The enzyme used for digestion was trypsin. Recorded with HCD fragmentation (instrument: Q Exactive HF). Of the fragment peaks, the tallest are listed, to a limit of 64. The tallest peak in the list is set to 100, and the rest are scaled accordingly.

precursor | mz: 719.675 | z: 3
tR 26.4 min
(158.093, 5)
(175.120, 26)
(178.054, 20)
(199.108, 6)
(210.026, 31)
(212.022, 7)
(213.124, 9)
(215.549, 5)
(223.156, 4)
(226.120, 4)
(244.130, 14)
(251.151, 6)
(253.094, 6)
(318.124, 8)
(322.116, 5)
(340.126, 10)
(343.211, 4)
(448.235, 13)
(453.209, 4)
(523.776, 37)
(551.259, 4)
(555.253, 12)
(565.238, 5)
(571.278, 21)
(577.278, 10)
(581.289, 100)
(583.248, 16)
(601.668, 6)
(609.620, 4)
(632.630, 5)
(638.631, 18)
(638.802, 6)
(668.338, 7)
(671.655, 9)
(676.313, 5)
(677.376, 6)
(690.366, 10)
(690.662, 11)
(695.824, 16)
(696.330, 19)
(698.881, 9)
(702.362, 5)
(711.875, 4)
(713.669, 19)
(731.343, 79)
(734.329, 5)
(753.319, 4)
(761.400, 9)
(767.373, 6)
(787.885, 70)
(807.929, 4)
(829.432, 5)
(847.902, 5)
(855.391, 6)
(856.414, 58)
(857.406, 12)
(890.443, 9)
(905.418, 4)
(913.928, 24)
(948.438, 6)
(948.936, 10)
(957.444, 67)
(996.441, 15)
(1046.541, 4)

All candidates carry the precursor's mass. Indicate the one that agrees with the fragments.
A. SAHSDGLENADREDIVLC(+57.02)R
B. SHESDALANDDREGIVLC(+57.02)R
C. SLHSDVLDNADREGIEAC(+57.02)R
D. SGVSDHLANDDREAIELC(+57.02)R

D, namely SGVSDHLANDDREAIELC(+57.02)R.

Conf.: very strong
Fragment annotation: 581.289 [y(9)^2], 731.343 [y(12)^2], 787.885 [y(13)^2], 957.444 [y(16)^2], 856.414 [y(14)^2], 523.776 [y(8)^2], 175.120 [y(1)], 913.928 [y(15)^2], 713.669 [precursor-18^3], 696.330 [b(7)], 638.631 [y(16)^3], 695.824 [y(11)^2], 583.248 [b(6)], 996.441 [b(10)], 244.130 [b(3)], 448.235 [y(3)], 555.253 [a(6)], 690.662 [y(18)^3], 340.126 [int. SDH], 948.936 [y(16)-17^2], 690.366 [y(5)], 577.278 [y(4)], 761.400 [y(6)], 671.655 [y(17)^3], 890.443 [y(7)], 318.124 [y(2)-17], 668.338 [a(7)], 948.438 [y(16)-18^2], 253.094 [int. DH], 251.151 [int. HL], 638.802 [y(10)^2], 767.373 [b(8)], 855.391 [b(16)^2], 847.902 [y(14)-17^2], 322.116 [int. SDH-18], 734.329 [b(14)^2], 565.238 [b(6)-18], 158.093 [y(1)-17], 226.120 [b(3)-18], 905.418 [y(15)-17^2], 223.156 [int. HL-28], 453.209 [int. SDHL], 1046.541 [y(8)]